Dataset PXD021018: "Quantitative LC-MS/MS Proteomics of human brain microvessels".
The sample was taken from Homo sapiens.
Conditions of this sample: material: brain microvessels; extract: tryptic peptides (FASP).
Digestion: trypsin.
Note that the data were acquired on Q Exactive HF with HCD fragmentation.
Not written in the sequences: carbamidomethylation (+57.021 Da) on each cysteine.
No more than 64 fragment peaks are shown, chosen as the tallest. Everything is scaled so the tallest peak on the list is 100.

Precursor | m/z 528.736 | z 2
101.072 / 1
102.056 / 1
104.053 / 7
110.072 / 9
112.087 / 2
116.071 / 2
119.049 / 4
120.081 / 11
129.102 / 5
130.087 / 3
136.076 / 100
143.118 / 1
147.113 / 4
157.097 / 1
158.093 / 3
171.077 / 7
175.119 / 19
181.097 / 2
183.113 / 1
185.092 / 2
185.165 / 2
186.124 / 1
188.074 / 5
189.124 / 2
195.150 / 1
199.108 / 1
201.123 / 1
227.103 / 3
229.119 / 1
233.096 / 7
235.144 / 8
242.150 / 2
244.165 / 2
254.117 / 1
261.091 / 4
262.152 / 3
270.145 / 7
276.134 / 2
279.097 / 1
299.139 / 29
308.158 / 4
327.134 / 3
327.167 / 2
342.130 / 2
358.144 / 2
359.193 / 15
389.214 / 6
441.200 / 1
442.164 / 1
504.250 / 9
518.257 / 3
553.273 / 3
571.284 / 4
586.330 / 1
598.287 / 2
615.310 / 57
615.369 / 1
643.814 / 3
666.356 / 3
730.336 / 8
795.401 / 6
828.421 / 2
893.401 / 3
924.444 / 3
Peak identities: 175.119 (y1 +R), 518.257 (y4 +DVE), 615.310 (y5 +P), 308.158 (y5^2+), 730.336 (y6 +D), 893.401 (y7 +Y), 327.134 (b2 +YY), 442.164 (b3 +D), 158.093 (y1-17), 598.287 (y5-17), 299.139 (a2), 201.123 (int. VE-28), 229.119 (int. VE), 279.097 (int. YD), 441.200 (int. PDVE), 102.056 (immonium E), 112.087 (immonium R-17), 136.076 (immonium Y)
Proposed peptide: YYDPDVER
Estimated confidence: 98%
Modified residues: none
Formula: C47H65N11O17
Theoretical neutral mass: 1055.4560 Da
Matched intensity: 58%
Cleavages seen: 5 of 7
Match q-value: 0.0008
Protein: Laminin subunit alpha-3 (LAMA3, Q16787)
Organism: Homo sapiens
Peptide ends: one end was not made by the enzyme